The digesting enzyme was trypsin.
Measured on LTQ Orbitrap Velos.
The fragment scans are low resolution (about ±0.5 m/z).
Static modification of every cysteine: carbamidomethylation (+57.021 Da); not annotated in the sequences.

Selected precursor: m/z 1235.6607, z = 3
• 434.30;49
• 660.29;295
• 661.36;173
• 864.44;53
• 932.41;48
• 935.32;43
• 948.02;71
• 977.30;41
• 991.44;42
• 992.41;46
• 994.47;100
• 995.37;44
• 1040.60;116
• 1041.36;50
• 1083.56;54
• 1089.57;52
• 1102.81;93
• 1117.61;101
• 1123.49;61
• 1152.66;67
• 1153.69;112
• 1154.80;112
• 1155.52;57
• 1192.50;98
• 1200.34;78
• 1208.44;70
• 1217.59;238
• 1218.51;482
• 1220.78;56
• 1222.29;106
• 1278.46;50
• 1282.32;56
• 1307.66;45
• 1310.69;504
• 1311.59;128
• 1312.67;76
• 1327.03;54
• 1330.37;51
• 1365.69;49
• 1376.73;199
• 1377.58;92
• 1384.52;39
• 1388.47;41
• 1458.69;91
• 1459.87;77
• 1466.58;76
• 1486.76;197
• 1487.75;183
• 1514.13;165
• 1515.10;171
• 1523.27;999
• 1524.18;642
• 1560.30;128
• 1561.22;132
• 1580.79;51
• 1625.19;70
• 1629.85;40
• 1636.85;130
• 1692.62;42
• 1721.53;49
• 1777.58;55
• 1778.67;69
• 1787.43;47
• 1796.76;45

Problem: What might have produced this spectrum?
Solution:
* ELLTEFGYK(+4.03)GEETPVIVGSALCALEGR(+6.02)DPELGLK(+4.03) (99%)

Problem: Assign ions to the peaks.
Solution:
434.30	y4
660.29	y6
948.02	y18^2
994.47	y9
995.37	y9 iso1
1040.60	y29^3
1102.81	y21^2
1117.61	y31^3
1123.49	y10
1217.59	y23^2
1282.32	y24^2
1307.66	y12
1310.69	y25^2
1376.73	y26^2
1458.69	y27^2
1486.76	y28^2
1514.13	b28-H2O^2
1515.10	b28-NH3^2
1523.27	b28^2
1560.30	y29^2
1625.19	y30^2
1721.53	b32^2

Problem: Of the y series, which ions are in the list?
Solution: y4, y6, y9, y10, y12, y18, y21, y23, y24, y25, y26, y27, y28, y29, y30 and y31.

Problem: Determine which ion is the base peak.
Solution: m/z 1523.27 = b28^2; the first 28 residues (ELLTEFGYKGEETPVIVGSALCALEGRD), charge 2+.